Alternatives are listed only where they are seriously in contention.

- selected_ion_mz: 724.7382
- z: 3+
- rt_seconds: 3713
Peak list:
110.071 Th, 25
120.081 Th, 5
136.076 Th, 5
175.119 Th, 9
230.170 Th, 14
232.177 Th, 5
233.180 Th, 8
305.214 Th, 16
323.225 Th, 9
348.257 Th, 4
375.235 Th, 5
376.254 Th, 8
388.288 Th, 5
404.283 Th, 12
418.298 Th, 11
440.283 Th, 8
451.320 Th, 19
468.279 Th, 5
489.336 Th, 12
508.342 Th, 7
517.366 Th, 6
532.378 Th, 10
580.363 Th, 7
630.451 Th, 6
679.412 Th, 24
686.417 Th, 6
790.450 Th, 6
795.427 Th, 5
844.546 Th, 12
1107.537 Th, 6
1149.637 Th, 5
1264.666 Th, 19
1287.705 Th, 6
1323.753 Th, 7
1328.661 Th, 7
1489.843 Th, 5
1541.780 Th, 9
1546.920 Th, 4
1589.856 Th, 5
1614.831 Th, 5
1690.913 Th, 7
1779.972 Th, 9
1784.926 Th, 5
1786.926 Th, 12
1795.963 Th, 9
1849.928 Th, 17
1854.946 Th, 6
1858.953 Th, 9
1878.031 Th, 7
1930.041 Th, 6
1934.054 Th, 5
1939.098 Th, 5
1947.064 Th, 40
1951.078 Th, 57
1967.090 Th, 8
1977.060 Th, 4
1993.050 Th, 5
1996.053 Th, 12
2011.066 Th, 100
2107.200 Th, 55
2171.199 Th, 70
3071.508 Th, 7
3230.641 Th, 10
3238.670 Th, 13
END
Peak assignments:
451.320: y1
508.342: y2
1328.661: y8
418.298: b1
517.366: b2
630.451: b3
844.546: b5
1149.637: y7-CH4SO
1264.666: y8-CH4SO
1690.913: y12-CH4SO
305.214: tag ion
Ranking:
* (tmtpro)-IVLVDDREC(cam)LM(ox)GK(tmtpro), 90%
Chemical formula: C81[13C]14H164N20[15N]4O28S2
Calculated mass: 2171.1939 Da
Precursor mass error: -0.5 ppm
Intensity explained: 14%
Bond coverage: 6 of 12
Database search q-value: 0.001
Source protein: Phosphoribosylformylglycinamidine synthase (Pfas, D4AB17)
Protein's organism: Rattus norvegicus
Neutral mass: 2171.193 Da
Order taken from the database: V4-D5, D6-M11

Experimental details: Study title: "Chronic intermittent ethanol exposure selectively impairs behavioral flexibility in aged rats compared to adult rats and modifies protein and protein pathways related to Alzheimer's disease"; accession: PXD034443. Derived from Rattus norvegicus. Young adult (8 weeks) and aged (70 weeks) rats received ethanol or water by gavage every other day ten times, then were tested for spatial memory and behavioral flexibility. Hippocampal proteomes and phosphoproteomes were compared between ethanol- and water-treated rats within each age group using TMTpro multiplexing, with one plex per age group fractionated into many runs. Hippocampus homogenized in 8 M urea/HEPES by sonication, reduced with TCEP, alkylated with iodoacetamide, trypsin digested; TMTpro labelled, fractionated, phosphopeptides enriched for phospho runs; analysed on Q Exactive HF. Experimental condition: material: hippocampus; time: aged (70 weeks old at start); tmt mix: ethanol gavage and water gavage rats; fraction: 17. Proteins were digested with trypsin. Source instrument: Q Exactive HF.